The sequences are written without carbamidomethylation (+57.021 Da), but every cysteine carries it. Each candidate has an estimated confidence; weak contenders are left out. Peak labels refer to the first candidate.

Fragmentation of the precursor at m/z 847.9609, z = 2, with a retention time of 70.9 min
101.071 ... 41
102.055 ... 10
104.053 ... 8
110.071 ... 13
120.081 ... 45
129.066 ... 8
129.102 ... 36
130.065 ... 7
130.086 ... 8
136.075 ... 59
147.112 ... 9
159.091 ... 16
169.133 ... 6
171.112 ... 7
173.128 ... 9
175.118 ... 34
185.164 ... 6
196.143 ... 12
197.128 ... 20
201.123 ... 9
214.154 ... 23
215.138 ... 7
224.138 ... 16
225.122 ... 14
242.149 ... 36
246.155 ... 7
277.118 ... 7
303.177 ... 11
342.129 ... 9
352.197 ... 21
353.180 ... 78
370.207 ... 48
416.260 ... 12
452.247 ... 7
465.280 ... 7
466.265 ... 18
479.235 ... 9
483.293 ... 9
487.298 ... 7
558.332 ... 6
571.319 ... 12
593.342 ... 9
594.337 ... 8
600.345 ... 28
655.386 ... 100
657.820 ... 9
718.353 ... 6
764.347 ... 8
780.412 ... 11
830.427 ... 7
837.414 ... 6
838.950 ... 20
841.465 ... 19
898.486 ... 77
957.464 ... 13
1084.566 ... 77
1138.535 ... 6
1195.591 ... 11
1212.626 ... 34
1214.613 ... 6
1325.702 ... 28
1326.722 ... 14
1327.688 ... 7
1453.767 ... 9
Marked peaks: 101.07 [a1] | 159.09 [immonium W] | 175.12 [y1] | 214.15 [a2] | 224.14 [b2-18] | 225.12 [b2-17] | 242.15 [b2] | 303.18 [y2] | 352.20 [b3-18] | 353.18 [b3-17] | 370.21 [b3] | 416.26 [y3] | 465.28 [b4-18] | 466.27 [b4-17] | 483.29 [b4] | 487.30 [y4] | 558.33 [y5] | 593.34 [b5-18] | 655.39 [y6] | 837.41 [b7-17] | 838.95 [p-18^2] | 841.47 [y7] | 898.49 [y8] | 1084.57 [y9] | 1195.59 [y10-17] | 1212.63 [y10] | 1325.70 [y11] | 1453.77 [y12]
Top candidate: QLQLQWGWPAALQR
How sure: 0.99
Monoisotopic mass: 1693.9053 Da
Error: +1.2 ppm
Cleavages seen: 12 of 13

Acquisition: The sample is from Homo sapiens. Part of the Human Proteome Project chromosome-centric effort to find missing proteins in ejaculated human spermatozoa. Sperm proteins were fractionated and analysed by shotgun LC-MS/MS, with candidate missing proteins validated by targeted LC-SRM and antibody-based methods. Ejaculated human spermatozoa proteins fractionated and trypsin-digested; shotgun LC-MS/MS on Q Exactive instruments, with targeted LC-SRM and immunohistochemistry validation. The sample: material: ejaculated spermatozoa. Proteolysis: trypsin. The method of fragmentation was HCD.